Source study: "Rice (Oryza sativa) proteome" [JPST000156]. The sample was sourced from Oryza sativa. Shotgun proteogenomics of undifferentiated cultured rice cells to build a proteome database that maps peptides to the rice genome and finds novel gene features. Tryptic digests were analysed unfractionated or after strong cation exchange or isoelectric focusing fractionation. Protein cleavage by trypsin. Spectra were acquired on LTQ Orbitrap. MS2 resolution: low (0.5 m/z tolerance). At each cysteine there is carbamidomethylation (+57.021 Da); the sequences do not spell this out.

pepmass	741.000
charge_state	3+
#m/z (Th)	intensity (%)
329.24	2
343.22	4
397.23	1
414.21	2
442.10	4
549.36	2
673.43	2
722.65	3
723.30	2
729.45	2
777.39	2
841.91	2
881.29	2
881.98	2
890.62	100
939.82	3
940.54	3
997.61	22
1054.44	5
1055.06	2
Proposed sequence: INDVPGGYDHNYVLDSGEEK
Chance of being right: 90%
Other candidates: none
PTMs: none; Share of listed intensity explained: 86%; Observed mass: 2219.978 Da
Matched peaks: {"777.39": "y7", "890.62": "y16++", "939.82": "y17++", "997.61": "y18++", "1054.44": "y19++", "343.22": "b3", "442.10": "b4", "414.21": "a4"}